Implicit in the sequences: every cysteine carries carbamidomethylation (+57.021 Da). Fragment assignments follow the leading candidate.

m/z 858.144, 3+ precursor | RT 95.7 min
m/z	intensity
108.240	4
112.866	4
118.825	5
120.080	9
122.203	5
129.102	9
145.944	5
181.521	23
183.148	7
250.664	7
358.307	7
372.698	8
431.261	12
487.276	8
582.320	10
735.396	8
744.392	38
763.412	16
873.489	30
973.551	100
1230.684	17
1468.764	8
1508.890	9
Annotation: [(431.261, "y5"), (763.412, "y8 +NAF"), (973.551, "y10 +PI"), (487.276, "y10++"), (1230.684, "y13 +GSI"), (873.489, "b8"), (129.102, "y1-H2O"), (1468.764, "b15-H2O"), (735.396, "b15-NH3++"), (120.080, "imm(F)")]
Putative peptide: YKPVQSAVPGTTLGSIPINAFLGGGK [60%]
Precursor neutral mass: 2571.410 Da

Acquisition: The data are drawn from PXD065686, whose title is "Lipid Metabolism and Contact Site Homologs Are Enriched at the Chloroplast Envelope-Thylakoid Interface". Biological source: Lathyrus oleraceus. Recorded for this sample: material: chloroplast membrane fraction; extract: sucrose gradient membrane fraction, in-gel tryptic digest. Protease for the digest: trypsin. Instrument | Orbitrap Eclipse.